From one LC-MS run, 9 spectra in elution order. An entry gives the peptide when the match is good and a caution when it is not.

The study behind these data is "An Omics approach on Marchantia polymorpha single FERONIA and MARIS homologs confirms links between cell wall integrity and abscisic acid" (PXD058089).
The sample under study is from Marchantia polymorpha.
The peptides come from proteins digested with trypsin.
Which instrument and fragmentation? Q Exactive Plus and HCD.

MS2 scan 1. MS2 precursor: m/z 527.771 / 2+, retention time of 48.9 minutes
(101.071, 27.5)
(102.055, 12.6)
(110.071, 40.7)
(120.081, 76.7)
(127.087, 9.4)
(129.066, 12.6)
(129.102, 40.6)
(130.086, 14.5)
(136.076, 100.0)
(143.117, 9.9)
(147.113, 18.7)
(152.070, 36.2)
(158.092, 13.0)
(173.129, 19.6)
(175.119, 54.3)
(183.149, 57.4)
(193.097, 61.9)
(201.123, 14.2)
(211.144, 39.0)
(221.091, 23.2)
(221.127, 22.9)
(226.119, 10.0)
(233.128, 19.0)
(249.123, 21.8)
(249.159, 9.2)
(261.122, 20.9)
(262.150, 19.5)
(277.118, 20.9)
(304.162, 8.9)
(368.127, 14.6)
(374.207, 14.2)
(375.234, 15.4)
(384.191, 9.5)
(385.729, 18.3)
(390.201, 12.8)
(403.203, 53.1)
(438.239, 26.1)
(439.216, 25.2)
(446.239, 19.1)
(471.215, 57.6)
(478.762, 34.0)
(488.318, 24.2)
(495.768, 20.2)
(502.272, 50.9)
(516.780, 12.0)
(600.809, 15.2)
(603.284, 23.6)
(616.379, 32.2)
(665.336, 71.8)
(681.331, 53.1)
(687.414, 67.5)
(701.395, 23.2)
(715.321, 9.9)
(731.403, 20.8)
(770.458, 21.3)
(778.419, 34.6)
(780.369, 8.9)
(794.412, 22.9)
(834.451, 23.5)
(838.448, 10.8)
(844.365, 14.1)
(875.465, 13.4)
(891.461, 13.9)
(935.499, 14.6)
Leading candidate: GYM(+15.99)AQLLSR
P(correct): 99%
Calculated monoisotopic mass: 1053.5277 Da
Bond coverage: 7 of 8
Neutral mass: 1053.527 Da
Annotation: immonium Q = 101.07, immonium Y = 136.08, y1-NH3 = 158.09, y1 = 175.12, a2 = 193.10, b2 = 221.09, y2 = 262.15, b3 = 368.13, y3 = 375.23, y4 = 488.32, precursor-CH4SO++ = 495.77, y5 = 616.38, y6 = 687.41, y7 = 834.45

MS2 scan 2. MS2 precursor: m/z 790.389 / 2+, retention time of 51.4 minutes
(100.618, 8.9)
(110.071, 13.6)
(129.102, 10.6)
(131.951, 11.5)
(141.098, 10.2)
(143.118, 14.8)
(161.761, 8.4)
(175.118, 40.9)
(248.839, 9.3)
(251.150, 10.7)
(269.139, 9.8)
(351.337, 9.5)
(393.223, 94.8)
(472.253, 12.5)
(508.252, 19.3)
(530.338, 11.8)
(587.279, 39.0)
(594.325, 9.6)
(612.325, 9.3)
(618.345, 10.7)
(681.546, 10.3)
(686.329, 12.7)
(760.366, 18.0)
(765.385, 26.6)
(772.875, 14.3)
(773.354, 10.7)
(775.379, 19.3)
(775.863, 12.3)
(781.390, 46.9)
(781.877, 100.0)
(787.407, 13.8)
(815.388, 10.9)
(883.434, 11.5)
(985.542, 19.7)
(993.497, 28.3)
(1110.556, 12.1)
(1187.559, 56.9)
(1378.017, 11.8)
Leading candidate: SIRDDVEKEDAFR
P(correct): 99%
Calculated monoisotopic mass: 1578.7638 Da
Bond coverage: 6 of 12
Neutral mass: 1578.763 Da
Annotation: y1 = 175.12, y3 = 393.22, b4 = 472.25, y4 = 508.25, b5 = 587.28, y6 = 765.39, precursor-H2O++ = 781.39, precursor-NH3++ = 781.88, b7 = 815.39, y8 = 993.50, b10 = 1187.56

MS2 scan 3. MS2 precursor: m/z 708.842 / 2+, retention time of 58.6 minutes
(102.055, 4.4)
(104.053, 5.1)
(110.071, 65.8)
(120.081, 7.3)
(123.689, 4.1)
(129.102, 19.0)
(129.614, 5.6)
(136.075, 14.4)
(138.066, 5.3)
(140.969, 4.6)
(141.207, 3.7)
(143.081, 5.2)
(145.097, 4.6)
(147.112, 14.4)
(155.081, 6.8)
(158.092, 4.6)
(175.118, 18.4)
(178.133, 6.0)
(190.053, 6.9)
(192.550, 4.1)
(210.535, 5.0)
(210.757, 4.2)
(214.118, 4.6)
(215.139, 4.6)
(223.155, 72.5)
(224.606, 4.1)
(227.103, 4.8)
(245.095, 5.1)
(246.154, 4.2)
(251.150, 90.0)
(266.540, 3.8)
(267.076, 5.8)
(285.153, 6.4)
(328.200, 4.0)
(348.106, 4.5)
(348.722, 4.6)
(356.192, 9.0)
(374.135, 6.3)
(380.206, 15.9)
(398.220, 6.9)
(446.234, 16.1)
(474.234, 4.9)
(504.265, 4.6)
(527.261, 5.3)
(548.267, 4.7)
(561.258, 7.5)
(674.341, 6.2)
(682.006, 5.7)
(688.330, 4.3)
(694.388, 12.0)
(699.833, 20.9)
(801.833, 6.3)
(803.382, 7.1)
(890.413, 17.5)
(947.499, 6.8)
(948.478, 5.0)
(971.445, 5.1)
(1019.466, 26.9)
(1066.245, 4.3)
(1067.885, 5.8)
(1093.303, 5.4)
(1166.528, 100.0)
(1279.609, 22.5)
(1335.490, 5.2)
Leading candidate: HLFESEIDEAAR
P(correct): 99%
Calculated monoisotopic mass: 1415.6681 Da
Bond coverage: 10 of 11
Neutral mass: 1415.669 Da
Annotation: immonium E = 102.06, immonium H = 110.07, immonium F = 120.08, AA internal = 143.08, y1-NH3 = 158.09, y1 = 175.12, a2 = 223.16, y2 = 246.15, b2 = 251.15, b3-H2O = 380.21, b3 = 398.22, y4 = 446.23, b4 = 527.26, y5 = 561.26, y6 = 674.34, precursor-H2O++ = 699.83, y7 = 803.38, y8 = 890.41, b8 = 971.45, y9 = 1019.47, y10 = 1166.53, y11 = 1279.61

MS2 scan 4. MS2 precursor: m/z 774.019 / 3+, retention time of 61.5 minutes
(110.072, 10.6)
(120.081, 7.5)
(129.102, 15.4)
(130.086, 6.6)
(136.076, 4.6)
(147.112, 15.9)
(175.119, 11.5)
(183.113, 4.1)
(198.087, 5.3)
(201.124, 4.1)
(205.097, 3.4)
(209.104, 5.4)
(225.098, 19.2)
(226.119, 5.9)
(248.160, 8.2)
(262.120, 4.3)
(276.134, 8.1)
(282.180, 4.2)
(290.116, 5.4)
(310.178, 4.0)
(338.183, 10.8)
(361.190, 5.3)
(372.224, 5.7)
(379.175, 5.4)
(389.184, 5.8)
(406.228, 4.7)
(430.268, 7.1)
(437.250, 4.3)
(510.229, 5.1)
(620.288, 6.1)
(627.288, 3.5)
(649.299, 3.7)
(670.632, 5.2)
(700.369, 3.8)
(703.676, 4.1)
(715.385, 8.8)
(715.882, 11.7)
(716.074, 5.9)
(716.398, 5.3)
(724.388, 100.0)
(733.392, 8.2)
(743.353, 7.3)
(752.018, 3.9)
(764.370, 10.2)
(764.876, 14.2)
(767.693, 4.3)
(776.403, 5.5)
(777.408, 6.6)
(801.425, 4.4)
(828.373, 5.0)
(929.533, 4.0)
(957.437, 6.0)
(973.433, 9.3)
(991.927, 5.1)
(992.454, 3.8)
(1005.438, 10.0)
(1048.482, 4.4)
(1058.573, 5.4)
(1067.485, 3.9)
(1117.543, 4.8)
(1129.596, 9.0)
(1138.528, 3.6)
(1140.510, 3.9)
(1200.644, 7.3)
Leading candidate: SHIVTGDDGHYASVVM(+15.99)EMEAR
P(correct): 60%
Could also be: SHIVTGDDGHYASVVMEM(+15.99)EAR (30%)
Localization is not certain.
Neutral mass: 2319.035 Da
Annotation for the leading candidate: immonium H = 110.07, immonium Y = 136.08, y1 = 175.12, b2 = 225.10, b3 = 338.18, b4 = 437.25, b10++ = 510.23, b12++ = 627.29, b18++ = 973.43, y18++ = 991.93, y19++ = 1048.48, y9 = 1067.49, y10 = 1138.53

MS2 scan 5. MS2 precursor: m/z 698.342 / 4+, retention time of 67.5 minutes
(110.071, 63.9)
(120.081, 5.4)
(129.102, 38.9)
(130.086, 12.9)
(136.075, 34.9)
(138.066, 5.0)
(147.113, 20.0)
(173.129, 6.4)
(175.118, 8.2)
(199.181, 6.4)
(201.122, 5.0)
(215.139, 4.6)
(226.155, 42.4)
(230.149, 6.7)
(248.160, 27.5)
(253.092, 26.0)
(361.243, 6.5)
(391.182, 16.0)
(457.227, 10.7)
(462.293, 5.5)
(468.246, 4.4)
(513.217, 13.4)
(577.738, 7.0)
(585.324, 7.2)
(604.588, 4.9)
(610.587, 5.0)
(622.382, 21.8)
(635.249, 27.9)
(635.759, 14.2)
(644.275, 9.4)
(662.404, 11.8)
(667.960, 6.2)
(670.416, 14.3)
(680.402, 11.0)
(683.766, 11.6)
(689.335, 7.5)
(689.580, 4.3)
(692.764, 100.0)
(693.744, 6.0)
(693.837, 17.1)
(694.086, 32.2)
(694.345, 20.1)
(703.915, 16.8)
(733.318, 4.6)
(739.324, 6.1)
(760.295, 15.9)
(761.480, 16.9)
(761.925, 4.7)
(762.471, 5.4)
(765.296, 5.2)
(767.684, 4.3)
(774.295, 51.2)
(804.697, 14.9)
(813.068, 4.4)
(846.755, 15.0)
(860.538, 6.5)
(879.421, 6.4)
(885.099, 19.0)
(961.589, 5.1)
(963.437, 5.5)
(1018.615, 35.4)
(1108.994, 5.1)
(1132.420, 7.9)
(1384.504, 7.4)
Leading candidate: HDTGRVDEDEDDYPKGTVVSLTLTK
P(correct): 99%
Calculated monoisotopic mass: 2789.3355 Da
Bond coverage: 19 of 24
Neutral mass: 2789.339 Da
Annotation: immonium H = 110.07, y1-H2O = 129.10, y1-NH3 = 130.09, immonium Y = 136.08, y1 = 147.11, TV-CO internal = 173.13, TV internal = 201.12, LT internal = 215.14, PK internal = 226.16, y2-H2O = 230.15, y2 = 248.16, b2 = 253.09, y3 = 361.24, b7++ = 391.18, y4 = 462.29, b9++ = 513.22, b10++ = 577.74, b16+++ = 610.59, y12++ = 622.38, b11++ = 635.25, b17+++ = 644.28, y6 = 662.40, b12-H2O++ = 683.77, b12++ = 692.76, precursor-H2O++++ = 693.84, precursor-NH3++++ = 694.09, y13++ = 703.92, b20+++ = 739.32, y7 = 761.48, b13-H2O++ = 765.30, b13++ = 774.30, y22+++ = 813.07, y23+++ = 846.76, y8 = 860.54, y24+++ = 885.10, y9 = 961.59, y10 = 1018.62, b12 = 1384.50

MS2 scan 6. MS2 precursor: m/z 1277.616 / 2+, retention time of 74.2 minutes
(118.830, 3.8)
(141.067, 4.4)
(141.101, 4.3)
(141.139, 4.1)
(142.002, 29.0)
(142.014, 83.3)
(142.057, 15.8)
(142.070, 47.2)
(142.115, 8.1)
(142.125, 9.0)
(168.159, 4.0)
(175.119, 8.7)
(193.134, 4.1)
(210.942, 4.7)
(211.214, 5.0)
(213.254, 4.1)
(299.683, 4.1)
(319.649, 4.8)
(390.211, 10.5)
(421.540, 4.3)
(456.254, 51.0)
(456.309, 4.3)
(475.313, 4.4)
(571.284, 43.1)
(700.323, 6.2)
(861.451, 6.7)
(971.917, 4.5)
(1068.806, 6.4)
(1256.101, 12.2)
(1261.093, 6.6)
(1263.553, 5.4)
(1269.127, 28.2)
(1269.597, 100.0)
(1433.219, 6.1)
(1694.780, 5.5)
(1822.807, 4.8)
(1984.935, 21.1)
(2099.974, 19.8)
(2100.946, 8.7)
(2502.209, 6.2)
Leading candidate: RLADDEVFYAQQQEQTIEQSR
P(correct): 90%
Calculated monoisotopic mass: 2553.2096 Da
Bond coverage: 6 of 20
Neutral mass: 2553.217 Da
Annotation: y1 = 175.12, y3 = 390.21, b4 = 456.25, b5 = 571.28, b6 = 700.32, y7 = 861.45

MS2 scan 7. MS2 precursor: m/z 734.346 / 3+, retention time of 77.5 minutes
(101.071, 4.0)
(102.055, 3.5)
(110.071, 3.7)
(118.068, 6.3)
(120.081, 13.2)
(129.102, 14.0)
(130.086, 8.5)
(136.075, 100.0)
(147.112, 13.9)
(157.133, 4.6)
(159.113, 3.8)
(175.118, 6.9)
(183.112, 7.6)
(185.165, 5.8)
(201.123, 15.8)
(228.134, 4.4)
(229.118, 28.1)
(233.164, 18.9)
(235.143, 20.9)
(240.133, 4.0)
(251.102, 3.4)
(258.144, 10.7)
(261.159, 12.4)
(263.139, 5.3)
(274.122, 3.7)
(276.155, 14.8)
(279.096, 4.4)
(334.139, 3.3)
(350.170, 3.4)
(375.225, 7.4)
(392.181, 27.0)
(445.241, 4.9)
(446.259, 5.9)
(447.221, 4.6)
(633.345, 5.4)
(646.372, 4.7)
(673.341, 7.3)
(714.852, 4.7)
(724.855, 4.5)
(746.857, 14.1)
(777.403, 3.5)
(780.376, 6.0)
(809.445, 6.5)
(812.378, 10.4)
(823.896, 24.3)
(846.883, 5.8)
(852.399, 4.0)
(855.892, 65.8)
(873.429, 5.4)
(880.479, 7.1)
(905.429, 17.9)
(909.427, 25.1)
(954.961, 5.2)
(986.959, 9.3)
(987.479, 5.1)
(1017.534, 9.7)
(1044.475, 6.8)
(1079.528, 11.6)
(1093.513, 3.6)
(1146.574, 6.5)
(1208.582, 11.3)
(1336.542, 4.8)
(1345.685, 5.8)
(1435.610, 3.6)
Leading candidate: LDYVSMM(+15.99)AQEHAYSLAVEK
P(correct): 90%
Could also be: LDYVSM(+15.99)MAQEHAYSLAVEK (5%)
Localization is not certain.
Calculated monoisotopic mass: 2200.0180 Da
Bond coverage: 16 of 18
Neutral mass: 2200.016 Da
Annotation for the leading candidate: immonium Q = 101.07, immonium E = 102.06, immonium H = 110.07, y1-H2O = 129.10, y1-NH3 = 130.09, immonium Y = 136.08, y1 = 147.11, a2 = 201.12, b2 = 229.12, YV-CO internal = 235.14, YS internal = 251.10, y2-H2O = 258.14, YV internal = 263.14, y2 = 276.16, DY internal = 279.10, YVS internal = 350.17, y3 = 375.23, b3 = 392.18, y4 = 446.26, y6 = 646.37, y12++ = 673.34, y13++ = 746.86, y14-CH4SO++ = 780.38, y7 = 809.45, y14++ = 812.38, y15-CH4SO++ = 823.90, y15-H2O++ = 846.88, y15++ = 855.89, y16-CH4SO++ = 873.43, y8 = 880.48, y16++ = 905.43, y17-CH4SO++ = 954.96, y17++ = 986.96, y9 = 1017.53, y18++ = 1044.48, y10 = 1146.57
Another precursor seems to contribute: LFEGIGGEYNIEK/2 at m/z 734.87, with b2 = 261.16, b4 = 447.22, y8 = 909.43, y10 = 1079.53, y11 = 1208.58

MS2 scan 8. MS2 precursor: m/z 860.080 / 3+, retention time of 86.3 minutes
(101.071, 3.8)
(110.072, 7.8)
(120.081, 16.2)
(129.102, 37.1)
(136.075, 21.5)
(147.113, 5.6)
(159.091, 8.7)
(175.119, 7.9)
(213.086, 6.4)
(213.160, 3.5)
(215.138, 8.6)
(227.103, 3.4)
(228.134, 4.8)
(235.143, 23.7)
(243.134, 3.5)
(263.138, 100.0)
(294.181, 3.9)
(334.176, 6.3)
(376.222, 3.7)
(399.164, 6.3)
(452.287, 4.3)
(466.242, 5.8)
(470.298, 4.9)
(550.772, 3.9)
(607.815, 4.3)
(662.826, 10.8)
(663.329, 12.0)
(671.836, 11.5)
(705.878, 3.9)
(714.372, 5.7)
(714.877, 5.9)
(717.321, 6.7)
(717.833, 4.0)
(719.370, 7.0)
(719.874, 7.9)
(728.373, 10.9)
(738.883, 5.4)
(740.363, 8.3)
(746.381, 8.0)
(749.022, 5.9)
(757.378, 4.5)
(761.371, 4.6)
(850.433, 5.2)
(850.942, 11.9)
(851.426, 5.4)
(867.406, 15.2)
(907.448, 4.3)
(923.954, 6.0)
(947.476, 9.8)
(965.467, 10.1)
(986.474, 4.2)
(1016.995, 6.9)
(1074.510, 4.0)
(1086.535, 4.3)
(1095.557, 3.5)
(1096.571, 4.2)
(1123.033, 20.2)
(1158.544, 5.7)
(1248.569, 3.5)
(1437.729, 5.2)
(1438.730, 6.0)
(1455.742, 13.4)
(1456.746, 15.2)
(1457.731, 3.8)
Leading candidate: VYAPDWLGYGFSEKPQPGYEFK
P(correct): 99%
Calculated monoisotopic mass: 2577.2216 Da
Bond coverage: 11 of 21
Neutral mass: 2577.218 Da
Annotation: immonium Q = 101.07, immonium F = 120.08, y1-H2O = 129.10, immonium Y = 136.08, y1 = 147.11, immonium W = 159.09, PD internal = 213.09, a2 = 235.14, b2 = 263.14, y2 = 294.18, b3 = 334.18, PDW internal = 399.16, y6 = 740.36, y19+++ = 749.02, y13++ = 757.38, y15++ = 867.41, y16++ = 923.95, y8-H2O = 947.48, y8 = 965.47, y17++ = 1017.00, y18++ = 1074.51, y19++ = 1123.03, y20++ = 1158.54

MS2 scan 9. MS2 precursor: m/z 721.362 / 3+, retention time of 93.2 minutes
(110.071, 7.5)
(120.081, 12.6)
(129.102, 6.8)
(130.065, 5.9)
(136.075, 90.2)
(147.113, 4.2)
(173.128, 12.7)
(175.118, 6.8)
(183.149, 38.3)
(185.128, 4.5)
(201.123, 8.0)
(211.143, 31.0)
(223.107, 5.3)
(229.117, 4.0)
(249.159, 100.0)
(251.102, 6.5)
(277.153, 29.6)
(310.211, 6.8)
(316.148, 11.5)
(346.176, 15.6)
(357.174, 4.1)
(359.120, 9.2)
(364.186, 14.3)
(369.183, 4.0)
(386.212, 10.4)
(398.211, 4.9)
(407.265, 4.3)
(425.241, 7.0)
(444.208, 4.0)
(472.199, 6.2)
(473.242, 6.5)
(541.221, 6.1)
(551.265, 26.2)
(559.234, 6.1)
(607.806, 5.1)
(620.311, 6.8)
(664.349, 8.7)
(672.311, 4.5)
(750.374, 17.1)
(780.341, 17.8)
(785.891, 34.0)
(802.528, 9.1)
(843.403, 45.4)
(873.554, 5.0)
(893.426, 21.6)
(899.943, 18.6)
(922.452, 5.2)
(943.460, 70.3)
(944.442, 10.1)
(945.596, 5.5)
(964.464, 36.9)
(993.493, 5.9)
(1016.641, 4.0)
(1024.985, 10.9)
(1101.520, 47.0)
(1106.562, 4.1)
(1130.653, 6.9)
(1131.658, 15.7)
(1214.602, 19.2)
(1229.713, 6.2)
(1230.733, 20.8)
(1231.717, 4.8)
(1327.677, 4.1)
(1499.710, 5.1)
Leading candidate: LYSLDAGDIIHALC(+57.02)FSPNR
P(correct): 99%
Calculated monoisotopic mass: 2161.0626 Da
Bond coverage: 16 of 18
Neutral mass: 2161.064 Da
Annotation: immonium H = 110.07, immonium F = 120.08, immonium Y = 136.08, SL-CO internal = 173.13, y1 = 175.12, AL internal = 185.13, SL internal = 201.12, YS-CO internal = 223.11, LD internal = 229.12, a2 = 249.16, YS internal = 251.10, b2 = 277.15, SLD internal = 316.15, b3-H2O = 346.18, LDAG internal = 357.17, DAGD internal = 359.12, b3 = 364.19, y3-NH3 = 369.18, y3 = 386.21, y4 = 473.24, y9++ = 551.27, y10++ = 607.81, y5 = 620.31, y11++ = 664.35, y13++ = 750.37, y6 = 780.34, y14++ = 785.89, y15++ = 843.40, y7 = 893.43, y16++ = 899.94, y17++ = 943.46, y8 = 964.46, y18++ = 1024.99, y9 = 1101.52, y10 = 1214.60, y11 = 1327.68